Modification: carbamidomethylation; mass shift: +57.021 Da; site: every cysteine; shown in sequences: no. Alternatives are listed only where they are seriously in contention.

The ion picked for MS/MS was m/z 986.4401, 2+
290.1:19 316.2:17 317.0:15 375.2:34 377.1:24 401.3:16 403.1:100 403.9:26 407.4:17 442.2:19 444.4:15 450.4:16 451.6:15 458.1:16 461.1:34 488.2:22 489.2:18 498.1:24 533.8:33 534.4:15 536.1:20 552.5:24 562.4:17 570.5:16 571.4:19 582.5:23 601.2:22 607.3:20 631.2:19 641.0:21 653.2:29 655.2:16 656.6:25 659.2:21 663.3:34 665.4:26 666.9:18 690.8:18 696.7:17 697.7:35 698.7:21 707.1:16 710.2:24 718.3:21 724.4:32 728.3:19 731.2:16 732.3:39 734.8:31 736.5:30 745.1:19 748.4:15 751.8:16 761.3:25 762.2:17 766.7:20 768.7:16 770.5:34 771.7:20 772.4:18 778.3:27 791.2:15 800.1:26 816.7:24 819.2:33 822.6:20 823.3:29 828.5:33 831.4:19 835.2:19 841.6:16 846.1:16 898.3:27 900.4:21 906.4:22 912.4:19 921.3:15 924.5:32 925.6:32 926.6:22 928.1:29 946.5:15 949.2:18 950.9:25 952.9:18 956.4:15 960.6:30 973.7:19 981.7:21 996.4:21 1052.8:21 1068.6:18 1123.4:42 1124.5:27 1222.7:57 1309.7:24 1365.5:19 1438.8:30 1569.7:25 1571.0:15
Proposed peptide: (carb)-DMIMESVAQTSESLMEK, 90%
Modifications: carbamylation on the N-terminus; Calculated mass: 1970.8635 Da; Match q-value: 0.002
What each peak is: 407.4 [y3], 607.3 [y5], 736.5 [y6], 823.3 [y7], 924.5 [y8], 1052.8 [y9], 1123.4 [y10], 562.4 [y10(2+)], 1222.7 [y11], 1309.7 [y12], 1438.8 [y13], 1569.7 [y14], 290.1 [b2], 403.1 [b3], 534.4 [b4], 663.3 [b5], 1365.5 [b12], 732.3 [b6-18], 831.4 [b7-18], 375.2 [a3], 1124.5 [y10+i]

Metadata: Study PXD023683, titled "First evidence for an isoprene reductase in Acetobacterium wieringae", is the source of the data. Proteins were cut into peptides with trypsin. These are HCD spectra acquired on Orbitrap Fusion Lumos. The fragment scans are low resolution (about ±0.5 m/z).